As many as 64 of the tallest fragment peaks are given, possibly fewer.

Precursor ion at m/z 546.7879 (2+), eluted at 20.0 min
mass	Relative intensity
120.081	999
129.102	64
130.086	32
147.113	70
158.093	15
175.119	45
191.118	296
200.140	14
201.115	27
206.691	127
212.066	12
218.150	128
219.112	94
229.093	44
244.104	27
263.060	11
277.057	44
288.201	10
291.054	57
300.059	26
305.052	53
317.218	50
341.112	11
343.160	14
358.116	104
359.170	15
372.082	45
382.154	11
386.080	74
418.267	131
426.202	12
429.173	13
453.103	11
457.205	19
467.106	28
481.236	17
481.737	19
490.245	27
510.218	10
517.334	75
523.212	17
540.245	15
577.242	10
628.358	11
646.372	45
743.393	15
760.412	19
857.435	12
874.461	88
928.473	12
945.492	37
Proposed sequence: FANNEVTVAK
Estimated confidence: very strong
Alternative assignments: -
Modified residues: none
Theoretical neutral mass: 1091.5611 Da
Precursor error: +0.1 ppm
Share of listed intensity explained: 72%
Cleavages seen: 9 of 9
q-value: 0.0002
From protein: TldE-like protein (PFDSM3638_05400, A0A5C0XNI3)
Residues: 34-43
Precursor neutral mass: 1091.561 Da
What each peak is: 120.081 imm(F), 129.102 y1-H2O+, 130.086 y1-NH3+, 147.113 y1+, 191.118 a2+, 200.140 y2-H2O+, 218.150 y2+, 219.112 b2+, 229.093 internal-NN, 317.218 y3+, 343.160 internal-NEV, 418.267 y4+, 429.173 internal-ANNE, 457.205 internal-NNEV, 517.334 y5+, 628.358 y6-H2O+, 646.372 y6+, 743.393 y7-NH3+, 760.412 y7+, 857.435 y8-NH3+, 874.461 y8+, 928.473 y9-NH3+, 945.492 y9+

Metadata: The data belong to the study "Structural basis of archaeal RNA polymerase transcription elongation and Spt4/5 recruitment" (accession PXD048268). Sample source (organism): Pyrococcus furiosus. His-tag pulldown on MagneHis beads from lysed cells, acetone precipitation, SDS-PAGE with 23 gel slices, in-gel trypsin digestion, C18 nanoLC, Q Exactive HF DDA Top30; Mascot-merged results per lane. Experimental condition: strain: HisOnly; material: His-tag affinity eluate from cell lysate; genotype: plasmid expressing 6xHis-tag only; treatment: pulldown bait: His-tag only (control); time: 12 hours growth; medium: half-strength SME with yeast extract, peptone, pyruvate; setting: 95 °C, anaerobic. The protease here was trypsin. Instrument | Q Exactive HF.